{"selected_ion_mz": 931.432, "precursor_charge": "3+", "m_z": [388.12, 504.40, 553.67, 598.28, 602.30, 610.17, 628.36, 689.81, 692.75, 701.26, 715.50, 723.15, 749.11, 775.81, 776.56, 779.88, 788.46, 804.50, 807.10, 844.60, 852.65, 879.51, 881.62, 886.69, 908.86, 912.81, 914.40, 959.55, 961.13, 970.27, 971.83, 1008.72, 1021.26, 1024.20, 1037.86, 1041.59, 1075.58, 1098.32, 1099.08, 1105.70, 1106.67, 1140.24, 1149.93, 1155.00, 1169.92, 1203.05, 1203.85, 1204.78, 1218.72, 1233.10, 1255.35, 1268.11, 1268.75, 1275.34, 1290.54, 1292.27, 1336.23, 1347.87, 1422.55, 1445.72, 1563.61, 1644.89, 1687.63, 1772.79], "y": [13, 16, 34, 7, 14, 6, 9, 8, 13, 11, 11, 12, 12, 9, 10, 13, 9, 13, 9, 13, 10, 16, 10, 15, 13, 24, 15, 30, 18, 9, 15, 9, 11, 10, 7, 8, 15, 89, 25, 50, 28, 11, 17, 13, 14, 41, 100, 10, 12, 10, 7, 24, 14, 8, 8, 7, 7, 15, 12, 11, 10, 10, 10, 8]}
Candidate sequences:
#1 [Carbamyl]-SQEPLPDDDEEFELPEFVEPFLK (confidence 0.35)
Precursor neutral mass: 2791.274 Da
Annotated peaks: 504.40 is y4, 879.51 is y7, 1008.72 is y8, 1105.70 is y9, 553.67 is y9++, 1218.72 is y10, 610.17 is y10++, 1347.87 is y11, 1098.32 is y18++, 1155.00 is y19++, 1203.05 is y20++, 388.12 is b3, 598.28 is b5, 1445.72 is b12, 1687.63 is b14, 844.60 is b14++, 715.50 is y6-NH3, 1106.67 is y9 isotope

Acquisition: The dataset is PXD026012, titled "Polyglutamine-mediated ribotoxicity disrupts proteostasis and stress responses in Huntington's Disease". The study's record names Homo sapiens and Mus musculus. The sample: method: CID, ion trap MS/MS peak list (MaxQuant). Digested with trypsin. MS2 resolution: low (0.5 m/z tolerance).